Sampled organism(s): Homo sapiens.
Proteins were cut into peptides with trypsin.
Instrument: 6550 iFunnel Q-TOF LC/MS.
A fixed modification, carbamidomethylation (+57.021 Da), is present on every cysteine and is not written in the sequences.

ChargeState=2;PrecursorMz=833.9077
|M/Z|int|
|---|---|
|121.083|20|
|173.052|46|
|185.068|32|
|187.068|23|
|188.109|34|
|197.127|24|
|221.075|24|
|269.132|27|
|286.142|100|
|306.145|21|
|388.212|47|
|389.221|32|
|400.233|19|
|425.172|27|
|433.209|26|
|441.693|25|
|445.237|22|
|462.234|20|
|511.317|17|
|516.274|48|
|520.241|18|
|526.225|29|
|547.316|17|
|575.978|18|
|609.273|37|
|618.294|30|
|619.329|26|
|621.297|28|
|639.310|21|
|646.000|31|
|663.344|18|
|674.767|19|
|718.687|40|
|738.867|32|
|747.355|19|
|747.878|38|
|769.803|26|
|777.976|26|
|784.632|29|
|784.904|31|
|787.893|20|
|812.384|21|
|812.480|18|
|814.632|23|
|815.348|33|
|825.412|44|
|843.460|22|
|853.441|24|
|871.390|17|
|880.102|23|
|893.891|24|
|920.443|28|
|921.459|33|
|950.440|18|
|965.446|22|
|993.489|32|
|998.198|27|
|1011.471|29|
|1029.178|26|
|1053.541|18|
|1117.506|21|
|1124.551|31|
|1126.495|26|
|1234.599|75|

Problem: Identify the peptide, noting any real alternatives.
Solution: {"[+43.0058]-ELFSNLQEFAGPSGK": 0.90}

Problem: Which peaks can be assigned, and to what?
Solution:
m/z 286.142: b2
m/z 1234.599: y12
m/z 516.274: y6
m/z 388.212: y4
m/z 173.052: b1
m/z 747.878: y14(2+)
m/z 738.867: y14-H2O(2+)
m/z 920.443: y9
m/z 433.209: b3
m/z 445.237: y5
m/z 462.234: int(LFSN)
m/z 747.355: b6
m/z 663.344: y7
m/z 520.241: b4

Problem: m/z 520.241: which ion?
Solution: m/z 520.241 corresponds to b4, i.e. the first 4 residues (ELFS), charge 1+.

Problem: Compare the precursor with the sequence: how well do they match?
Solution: The error is +0.6 ppm, given a calculated m/z of 833.9072.

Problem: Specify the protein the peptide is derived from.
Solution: Thiol S-methyltransferase TMT1A (TMT1A, Q9H8H3), residues 57 to 71.

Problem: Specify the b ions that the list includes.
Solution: b1, b2, b3, b4 and b6.